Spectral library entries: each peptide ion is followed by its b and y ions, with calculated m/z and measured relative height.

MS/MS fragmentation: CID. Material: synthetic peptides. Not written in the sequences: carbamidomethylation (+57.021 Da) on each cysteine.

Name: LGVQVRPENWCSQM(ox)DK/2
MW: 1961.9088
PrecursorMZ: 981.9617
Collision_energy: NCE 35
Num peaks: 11
653.409 100 b6
713.848 50 b12++
879.505 100 b8
908.909 100 b15++
993.548 50 b9
1084.419 25 y8
1179.627 75 b10
1310.514 50 y10
1339.658 75 b11
1426.690 50 b12
1554.748 50 b13

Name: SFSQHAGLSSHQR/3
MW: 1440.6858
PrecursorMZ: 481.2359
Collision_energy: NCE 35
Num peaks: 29
175.119 1 y1
220.622 2 y3++
235.108 10 b2
264.138 2 y4++
303.178 4 y2
307.654 5 y5++
322.140 1 b3
364.196 1 y6++
392.707 4 y7++
414.704 2 b8++
428.225 9 y8++
440.236 7 y3
450.198 5 b4
458.220 4 b9++
496.755 16 y9++
527.268 6 y4
560.784 12 y10++
570.265 3 b11++
587.257 3 b5
604.300 100 y11++
614.300 10 y5
634.294 2 b12++
658.294 4 b6
677.834 5 y12++
715.316 1 b7
727.385 1 y6
784.406 6 y7
828.400 2 b8
855.443 3 y8

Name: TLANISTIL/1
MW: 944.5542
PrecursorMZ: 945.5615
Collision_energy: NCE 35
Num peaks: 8
400.219 2 b4
513.303 10 b5
546.350 2 y5
600.335 6 b6
660.393 2 y6
701.383 17 b7
731.430 2 y7
814.467 100 b8